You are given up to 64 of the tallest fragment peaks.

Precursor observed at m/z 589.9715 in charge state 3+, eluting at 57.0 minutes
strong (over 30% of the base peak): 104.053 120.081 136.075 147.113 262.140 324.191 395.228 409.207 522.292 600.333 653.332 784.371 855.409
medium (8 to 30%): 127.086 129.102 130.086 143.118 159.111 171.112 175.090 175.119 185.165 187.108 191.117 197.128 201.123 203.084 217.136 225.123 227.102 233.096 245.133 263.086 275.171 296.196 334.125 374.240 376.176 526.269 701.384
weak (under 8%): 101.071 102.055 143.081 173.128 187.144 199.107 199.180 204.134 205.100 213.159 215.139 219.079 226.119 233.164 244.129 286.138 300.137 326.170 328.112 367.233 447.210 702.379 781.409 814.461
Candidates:
1. VSMLATMGYITPEVAGK (confidence 99%)
Modified residues: none
Theoretical neutral mass: 1766.8947 Da
Precursor error: -1.1 ppm
Explained intensity: 26%
Neutral mass: 1766.893 Da
Ion assignments:
136.075	imm Y
600.333	y6
147.113	y1
104.053	imm M
129.102	y1-H2O
701.384	y7
130.086	y1-NH3
275.171	y3
374.240	y4
187.108	b2
159.111	a2
326.170	int(PEV)
814.461	y8
300.137	b3-H2O
204.134	y2
102.055	imm E

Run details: Organism(s): Prorocentrum donghaiense. Sample details: material: cells (field phytoplankton); setting: coastal sea, dinoflagellate bloom area; extract: tryptic peptides, high-pH reversed-phase fraction. Digestion protease: trypsin. For these measurements the instrument was Q Exactive HF and fragmentation was done by HCD.